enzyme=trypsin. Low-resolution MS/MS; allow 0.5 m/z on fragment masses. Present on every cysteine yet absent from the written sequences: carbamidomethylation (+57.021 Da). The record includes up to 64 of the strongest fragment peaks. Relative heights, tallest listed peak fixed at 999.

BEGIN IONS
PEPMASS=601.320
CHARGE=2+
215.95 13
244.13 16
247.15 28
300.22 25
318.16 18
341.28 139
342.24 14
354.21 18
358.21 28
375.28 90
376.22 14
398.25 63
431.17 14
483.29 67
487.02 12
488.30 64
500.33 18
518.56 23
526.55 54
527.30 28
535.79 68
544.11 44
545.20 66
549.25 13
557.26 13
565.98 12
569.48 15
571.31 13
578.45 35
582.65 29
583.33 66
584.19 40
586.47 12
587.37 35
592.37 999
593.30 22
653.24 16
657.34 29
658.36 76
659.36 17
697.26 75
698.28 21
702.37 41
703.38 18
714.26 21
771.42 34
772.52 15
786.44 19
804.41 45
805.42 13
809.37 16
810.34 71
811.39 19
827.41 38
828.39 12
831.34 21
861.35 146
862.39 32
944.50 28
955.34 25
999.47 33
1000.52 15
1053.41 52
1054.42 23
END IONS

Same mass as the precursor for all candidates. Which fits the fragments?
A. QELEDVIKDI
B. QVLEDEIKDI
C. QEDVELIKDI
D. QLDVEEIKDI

QELEDVIKDI, listed as A. The b and y ion matches total 12 for A, 10 for B, 8 for C and 7 for D.

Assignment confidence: firm, 99%
Annotated peaks: 247.15 [y2], 375.28 [y3], 488.30 [y4], 587.37 [y5], 702.37 [y6], 831.34 [y7], 944.50 [y8], 714.26 [b6], 827.41 [b7], 358.21 [y3-NH3], 483.29 [b4-NH3], 697.26 [b6-NH3], 810.34 [b7-NH3], 1053.41 [b9-NH3], 592.37 [prec-H2O^2], 376.22 [y3 iso1], 698.28 [b6-NH3 iso1], 703.38 [y6 iso1], 811.39 [b7-NH3 iso1], 828.39 [b7 iso1], 1054.42 [b9-NH3 iso1]